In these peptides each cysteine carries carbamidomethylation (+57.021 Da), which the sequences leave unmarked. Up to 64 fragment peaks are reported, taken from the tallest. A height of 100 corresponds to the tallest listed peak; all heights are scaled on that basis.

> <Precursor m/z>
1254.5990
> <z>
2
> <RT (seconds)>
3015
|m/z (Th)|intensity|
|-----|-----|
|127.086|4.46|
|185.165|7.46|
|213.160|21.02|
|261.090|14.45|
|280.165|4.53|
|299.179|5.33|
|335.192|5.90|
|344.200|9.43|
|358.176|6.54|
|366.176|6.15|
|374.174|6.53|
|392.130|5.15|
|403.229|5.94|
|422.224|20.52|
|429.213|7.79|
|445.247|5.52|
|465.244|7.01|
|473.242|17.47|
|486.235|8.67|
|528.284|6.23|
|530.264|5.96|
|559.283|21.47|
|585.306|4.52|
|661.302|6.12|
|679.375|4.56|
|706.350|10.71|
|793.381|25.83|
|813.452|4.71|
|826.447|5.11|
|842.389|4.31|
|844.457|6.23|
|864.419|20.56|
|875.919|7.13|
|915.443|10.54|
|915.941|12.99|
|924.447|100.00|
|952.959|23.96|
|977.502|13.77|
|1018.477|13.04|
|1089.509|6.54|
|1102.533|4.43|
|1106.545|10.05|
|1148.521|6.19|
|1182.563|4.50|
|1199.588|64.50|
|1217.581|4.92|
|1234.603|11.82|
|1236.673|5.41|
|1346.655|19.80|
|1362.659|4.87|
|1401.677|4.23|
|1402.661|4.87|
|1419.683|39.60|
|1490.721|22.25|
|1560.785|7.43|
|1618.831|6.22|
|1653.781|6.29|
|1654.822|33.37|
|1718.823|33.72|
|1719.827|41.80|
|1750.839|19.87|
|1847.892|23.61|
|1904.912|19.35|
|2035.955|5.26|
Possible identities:
  VLMEMGPPYAGQQELASFHSTSK, confident, 99%
Backbone bonds with an ion: 19 of 22; From protein: Alanine aminotransferase 1 (GPT, P24298); Protein positions: 292-314; Taxon: Homo sapiens; Neutral mass: 2507.183 Da; Order not shown by the fragments: V1-L2, T21-K23
Annotated peaks: 924.45 y17^2, 1419.68 y13, 793.38 y7, 952.96 y18^2, 1847.89 y17, 1490.72 y14, 559.28 y5, 213.16 b2, 864.42 y8, 422.22 y4, 1750.84 y16, 1904.91 y18, 473.24 b4, 261.09 internal ME, 977.50 y9, 1018.48 b9, 915.94 y17-NH3^2, 1234.60 y11, 706.35 y6, 915.44 y17-H2O^2, 1106.55 y10, 344.20 b3, 486.24 internal PPYAG, 429.21 internal PPYA, 185.17 a2, 875.92 y16^2, 1089.51 b10, 358.18 internal PPY, 374.17 internal LME, 1653.78 y15, 1148.52 y21^2, 661.30 b6, 335.19 y3, 445.25 a4, 2035.96 y19, 392.13 internal MEM, 1217.58 y11-NH3, 1362.66 y12, 1401.68 y13-H2O

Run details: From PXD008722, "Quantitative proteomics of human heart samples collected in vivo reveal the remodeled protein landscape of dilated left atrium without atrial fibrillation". The origin of the sample is Homo sapiens. Deep label-free proteomics of cardiac biopsies taken during mitral valve surgery from patients with mitral valve regurgitation and dilated left atrium but no atrial fibrillation, comparing right atrium, left atrium and left ventricle. These runs cover only right atrial biopsies from three individuals, each pre-fractionated into 12 high-pH fractions. Conditions of this sample: material: right atrium biopsy; clinical group: mitral valve regurgitation; fraction: 4. The proteins had been digested by trypsin. Spectra were recorded on Q Exactive using HCD fragmentation.